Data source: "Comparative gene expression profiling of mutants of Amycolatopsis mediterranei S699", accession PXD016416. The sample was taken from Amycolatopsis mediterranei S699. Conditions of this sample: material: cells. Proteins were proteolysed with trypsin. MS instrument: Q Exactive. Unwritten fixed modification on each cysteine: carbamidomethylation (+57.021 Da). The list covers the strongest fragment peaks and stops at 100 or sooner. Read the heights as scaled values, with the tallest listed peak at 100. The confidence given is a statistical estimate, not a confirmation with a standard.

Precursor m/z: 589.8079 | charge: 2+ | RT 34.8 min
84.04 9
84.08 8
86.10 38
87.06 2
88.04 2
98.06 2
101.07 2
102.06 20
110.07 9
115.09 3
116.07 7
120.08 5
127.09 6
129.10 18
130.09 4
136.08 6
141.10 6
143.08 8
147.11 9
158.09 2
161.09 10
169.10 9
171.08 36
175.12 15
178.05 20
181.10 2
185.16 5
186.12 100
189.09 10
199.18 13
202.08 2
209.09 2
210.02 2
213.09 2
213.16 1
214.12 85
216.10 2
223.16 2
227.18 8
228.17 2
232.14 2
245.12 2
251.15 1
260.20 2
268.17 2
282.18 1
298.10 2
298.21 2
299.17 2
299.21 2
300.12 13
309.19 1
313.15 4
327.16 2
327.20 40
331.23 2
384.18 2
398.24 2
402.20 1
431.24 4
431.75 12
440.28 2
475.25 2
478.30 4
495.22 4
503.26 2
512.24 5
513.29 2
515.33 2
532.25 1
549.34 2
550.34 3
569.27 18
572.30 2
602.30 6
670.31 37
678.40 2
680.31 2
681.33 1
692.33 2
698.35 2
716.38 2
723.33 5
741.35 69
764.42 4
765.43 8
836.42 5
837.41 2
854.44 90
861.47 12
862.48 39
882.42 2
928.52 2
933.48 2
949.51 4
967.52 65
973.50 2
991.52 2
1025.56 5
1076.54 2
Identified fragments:
y1: 147.11
y2: 260.20
y3: 331.23
y4: 478.30
y5: 549.34
y7: 764.42
y8++: 431.24
b2: 189.09
y1-H2O: 129.10
y1-NH3: 130.09
y9-NH3: 973.50
b2-H2O: 171.08
b3-H2O: 300.12
a2: 161.09
Imm-E-H2O: 84.04
Imm-K-NH3: 84.08
Imm-L/I: 86.10
Imm-Q: 101.07
Imm-E: 102.06
Imm-F: 120.08
First choice: STEPSQAFALK 99%
Modified residues: none | Molecular formula: C52H83N13O18 | Calculated mass: 1177.5979 Da | Precursor mass error: +2.8 ppm | Bonds covered: 8 of 10 | Taxon: Amycolatopsis mediterranei | Precursor neutral mass: 1177.601 Da